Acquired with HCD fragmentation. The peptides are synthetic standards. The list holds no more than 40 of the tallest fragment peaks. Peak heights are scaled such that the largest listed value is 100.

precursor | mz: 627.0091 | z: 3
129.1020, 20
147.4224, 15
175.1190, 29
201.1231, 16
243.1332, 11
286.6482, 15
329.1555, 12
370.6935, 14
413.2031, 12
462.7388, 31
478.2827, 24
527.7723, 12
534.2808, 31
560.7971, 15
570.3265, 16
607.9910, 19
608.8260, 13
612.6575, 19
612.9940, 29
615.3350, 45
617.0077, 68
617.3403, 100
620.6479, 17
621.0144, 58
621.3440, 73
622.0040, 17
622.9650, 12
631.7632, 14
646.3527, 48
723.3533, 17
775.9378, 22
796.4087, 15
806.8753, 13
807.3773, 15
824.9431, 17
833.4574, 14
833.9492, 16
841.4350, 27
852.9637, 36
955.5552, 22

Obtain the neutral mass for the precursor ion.
Taking the proton mass 1.00728 off the m/z and then multiplying by 3 gives 1878.005 Da.

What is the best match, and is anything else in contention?
1. GRDRSPAPSPVLPSSSLR (99%)

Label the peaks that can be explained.
175.12  y1
201.12  int. SL
243.13  b4^2+
286.65  b5^2+
329.16  b3
370.69  b7^2+
462.74  b9^2+
478.28  y9^2+
560.80  b11^2+
570.33  y11^2+
608.83  b12-17^2+
617.34  b12^2+
621.01  p-18^3+
621.34  p-18^3+ iso1
646.35  y6
723.35  b7-17
775.94  y15^2+
796.41  b16^2+
824.94  y16-17^2+
833.46  y16^2+
852.96  b17^2+
955.56  y9

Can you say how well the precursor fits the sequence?
theoretical_mz=627.0097; error=-0.9 ppm.

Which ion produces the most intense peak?
The identity of the m/z 617.3403 peak is b12^2+: the first 12 residues (GRDRSPAPSPVL), charge 2+.

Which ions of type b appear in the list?
b3, b4, b5, b7, b9, b11, b12, b16 and b17.